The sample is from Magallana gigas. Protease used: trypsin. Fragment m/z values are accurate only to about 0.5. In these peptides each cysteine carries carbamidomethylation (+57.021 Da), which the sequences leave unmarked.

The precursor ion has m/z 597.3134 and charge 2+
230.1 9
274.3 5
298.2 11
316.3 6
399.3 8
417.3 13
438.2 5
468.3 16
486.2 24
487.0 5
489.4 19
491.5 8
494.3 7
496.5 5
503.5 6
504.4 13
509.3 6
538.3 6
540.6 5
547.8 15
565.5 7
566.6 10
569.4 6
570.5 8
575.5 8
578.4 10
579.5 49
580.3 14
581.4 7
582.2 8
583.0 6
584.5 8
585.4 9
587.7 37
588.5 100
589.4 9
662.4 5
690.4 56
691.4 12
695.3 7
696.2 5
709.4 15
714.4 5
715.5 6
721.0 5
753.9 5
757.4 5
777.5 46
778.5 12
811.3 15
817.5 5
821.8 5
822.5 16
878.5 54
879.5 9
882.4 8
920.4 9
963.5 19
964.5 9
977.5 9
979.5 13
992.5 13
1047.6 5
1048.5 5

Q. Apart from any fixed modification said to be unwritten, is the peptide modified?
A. No modification to report.

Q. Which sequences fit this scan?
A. DTVTSPVGYVR [99%]

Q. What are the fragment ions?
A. 274.3 -> y2, 494.3 -> y4, 690.4 -> y6, 777.5 -> y7, 878.5 -> y8, 977.5 -> y9, 489.4 -> y9(2+), 316.3 -> b3, 417.3 -> b4, 504.4 -> b5, 757.4 -> b8, 920.4 -> b9, 298.2 -> b3-H2O, 399.3 -> b4-H2O, 486.2 -> b5-H2O, 588.5 -> prec-H2O(2+), 487.0 -> b5-H2O 13C, 691.4 -> y6 13C, 778.5 -> y7 13C, 879.5 -> y8 13C

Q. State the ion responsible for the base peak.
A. m/z 588.5 is assigned as prec-H2O(2+), that is, the whole peptide after loss of water.

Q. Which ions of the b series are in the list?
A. b3, b4, b5, b8 and b9.